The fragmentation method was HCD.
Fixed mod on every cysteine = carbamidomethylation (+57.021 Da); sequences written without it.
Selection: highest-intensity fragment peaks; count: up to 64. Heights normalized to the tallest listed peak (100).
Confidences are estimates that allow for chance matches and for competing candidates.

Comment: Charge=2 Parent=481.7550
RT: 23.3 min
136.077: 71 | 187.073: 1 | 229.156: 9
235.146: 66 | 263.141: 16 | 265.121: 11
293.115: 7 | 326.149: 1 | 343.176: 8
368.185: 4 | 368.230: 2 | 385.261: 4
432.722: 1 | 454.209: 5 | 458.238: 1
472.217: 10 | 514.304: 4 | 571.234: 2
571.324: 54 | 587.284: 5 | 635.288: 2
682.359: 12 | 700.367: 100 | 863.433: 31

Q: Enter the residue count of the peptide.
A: The peptide has 8 residues.

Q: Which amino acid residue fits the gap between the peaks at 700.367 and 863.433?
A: Measured gap 163.066 versus residue mass 163.063: a match to tyrosine (Y).

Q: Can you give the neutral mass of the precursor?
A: In daltons, 961.495, from (m/z − 1.00728) × 2.

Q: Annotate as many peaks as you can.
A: 700.367 y6, 136.077 Imm-Y, 235.146 a2, 571.324 y5, 863.433 y7, 263.141 b2, 682.359 y6-H2O, 265.121 internal YE-CO, 472.217 internal EGER, 229.156 y2, 343.176 internal GER, 293.115 internal YE, 385.261 y3, 514.304 y4, 368.230 y3-NH3, 187.073 internal EG

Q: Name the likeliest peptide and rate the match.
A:
- VYEGERPL (0.99)